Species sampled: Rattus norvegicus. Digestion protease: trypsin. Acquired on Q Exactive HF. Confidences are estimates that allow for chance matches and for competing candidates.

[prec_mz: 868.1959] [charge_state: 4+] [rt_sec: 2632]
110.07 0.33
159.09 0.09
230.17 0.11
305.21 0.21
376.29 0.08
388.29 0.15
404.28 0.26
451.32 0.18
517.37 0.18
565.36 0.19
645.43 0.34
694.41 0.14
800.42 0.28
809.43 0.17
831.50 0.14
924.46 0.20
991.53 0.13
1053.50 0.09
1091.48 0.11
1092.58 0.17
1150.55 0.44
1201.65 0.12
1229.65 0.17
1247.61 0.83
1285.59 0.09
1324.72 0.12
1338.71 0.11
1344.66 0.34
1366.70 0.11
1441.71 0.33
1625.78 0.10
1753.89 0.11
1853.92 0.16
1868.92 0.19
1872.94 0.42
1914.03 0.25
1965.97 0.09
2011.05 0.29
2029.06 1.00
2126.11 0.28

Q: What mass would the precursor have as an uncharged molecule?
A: It is 3468.754 Da, since (m/z − 1.00728) × 4 gives that value.

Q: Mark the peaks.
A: y1 = 451.32; y2 = 565.36; y3 = 694.41; y4 = 809.43; y5 = 924.46; y6 = 1053.50; y7 = 1150.55; y8 = 1247.61; y9 = 1344.66; y10 = 1441.71; b1 = 404.28; b2 = 517.37; b3 = 645.43; b4 = 831.50; b5 = 991.53; b6 = 1092.58; b7 = 1229.65; b8 = 1366.70; b10 = 1914.03; b11 = 2029.06; b12 = 2126.11; b11-H2O = 2011.05; a1 = 376.29; a7 = 1201.65; a8 = 1338.71; internal-HK[TMTpro]DD = 800.42; imm H = 110.07; imm W = 159.09; intact tag = 305.21

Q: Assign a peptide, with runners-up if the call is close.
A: [TMTpro]-VIQWC[Carbamidomethyl]THHK[TMTpro]DDPPPPEDDENK[TMTpro]
Probability correct: 99%
Not ruled out: nothing close